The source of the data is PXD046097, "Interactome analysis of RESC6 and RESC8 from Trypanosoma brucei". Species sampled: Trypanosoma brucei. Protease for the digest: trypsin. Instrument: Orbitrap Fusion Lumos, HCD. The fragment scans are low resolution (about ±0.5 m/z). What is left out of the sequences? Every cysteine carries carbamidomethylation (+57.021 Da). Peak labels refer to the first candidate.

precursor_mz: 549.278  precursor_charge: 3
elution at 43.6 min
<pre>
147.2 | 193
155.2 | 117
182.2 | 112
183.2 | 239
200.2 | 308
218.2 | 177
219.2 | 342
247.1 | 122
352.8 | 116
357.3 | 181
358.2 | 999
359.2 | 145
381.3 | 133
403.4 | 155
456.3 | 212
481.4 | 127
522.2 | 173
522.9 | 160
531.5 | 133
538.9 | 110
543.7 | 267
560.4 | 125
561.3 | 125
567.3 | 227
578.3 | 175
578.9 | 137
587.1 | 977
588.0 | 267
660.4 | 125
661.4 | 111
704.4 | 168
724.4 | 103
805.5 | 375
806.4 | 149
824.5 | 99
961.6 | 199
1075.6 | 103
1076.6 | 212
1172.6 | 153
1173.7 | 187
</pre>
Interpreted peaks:
- 147.2: y1
- 218.2: y2
- 381.3: y3
- 567.3: y4
- 704.4: y5
- 352.8: y5²⁺
- 805.5: y6
- 403.4: y6²⁺
- 961.6: y8
- 481.4: y8²⁺
- 1075.6: y9
- 1172.6: y10
- 587.1: y10²⁺
- 358.2: b3-NH3
- 456.3: b4-H2O
- 724.4: b7-H2O
- 824.5: b8-NH3
- 531.5: b10-H2O²⁺
- 200.2: a2 or y2-H2O
- 543.7: parent-H2O³⁺
- 359.2: b3-NH3 13C
- 806.4: y6 13C
ID: QVM(+15.99)VPNGVTHWYAK
How sure: very strong
Mods: oxidation on M3; Theoretical neutral mass: 1644.8082 Da; From protein: Acetyl-CoA carboxylase, putative (Tb08.10K10.720, Q57YR7); Precursor neutral mass: 1644.812 Da; Order not fixed by the main ion series: Q1-V4, G7-V8